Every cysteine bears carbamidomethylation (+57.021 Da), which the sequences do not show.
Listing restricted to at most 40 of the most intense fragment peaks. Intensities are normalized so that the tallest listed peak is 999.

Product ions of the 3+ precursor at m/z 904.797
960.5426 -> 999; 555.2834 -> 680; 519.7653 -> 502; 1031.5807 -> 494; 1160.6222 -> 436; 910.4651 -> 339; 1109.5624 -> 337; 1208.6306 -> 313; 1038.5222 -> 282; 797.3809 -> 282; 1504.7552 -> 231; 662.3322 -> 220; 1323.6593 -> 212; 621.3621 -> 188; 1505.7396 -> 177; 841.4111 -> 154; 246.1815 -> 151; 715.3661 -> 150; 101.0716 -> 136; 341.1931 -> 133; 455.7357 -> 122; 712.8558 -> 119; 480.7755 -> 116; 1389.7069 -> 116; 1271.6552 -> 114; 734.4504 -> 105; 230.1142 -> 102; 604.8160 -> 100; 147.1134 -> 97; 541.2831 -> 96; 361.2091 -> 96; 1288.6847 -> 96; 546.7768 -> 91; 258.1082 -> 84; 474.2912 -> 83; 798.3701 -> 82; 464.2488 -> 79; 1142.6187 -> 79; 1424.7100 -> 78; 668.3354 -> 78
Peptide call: PSRPTEEIQAVDTQEAPEIFLDVK (prob. 99%)
Theoretical neutral mass: 2711.3654 Da
Bonds covered: 18 of 23
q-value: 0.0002
Source protein: Titin (TTN, Q8WZ42)
Residues: 14599-14622
Residues the ladder does not order: P1-R3, P4-E6, P17-E18
Annotation: immonium Q (101.0716), y1 (147.1134), int. TQ (230.1142), y2 (246.1815), int. QE (258.1082), b3 (341.1931), y3 (361.2091), b8^2+ (455.7357), y4 (474.2912), y8^2+ (480.7755), b9^2+ (519.7653), b10-NH3^2+ (546.7768), b10^2+ (555.2834), b11^2+ (604.8160), y5 (621.3621), b12^2+ (662.3322), b6 (668.3354), b13^2+ (712.8558), int. PEIFLD (715.3661), y6 (734.4504), b7 (797.3809), b15^2+ (841.4111), b8 (910.4651), y8 (960.5426), y9 (1031.5807), b9 (1038.5222), b10 (1109.5624), y10-H2O (1142.6187), y10 (1160.6222), b11 (1208.6306), y11-NH3 (1271.6552), y11 (1288.6847), b12 (1323.6593), b13 (1424.7100), y13 (1504.7552)

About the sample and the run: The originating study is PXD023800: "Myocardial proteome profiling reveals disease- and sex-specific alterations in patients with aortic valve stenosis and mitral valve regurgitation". Sample origin: Homo sapiens. Sample conditions: run type: pooled QC; method: Q Exactive HF-X, label-free data-dependent acquisition, unfractionated. Proteolysis: trypsin. Dissociation method: HCD.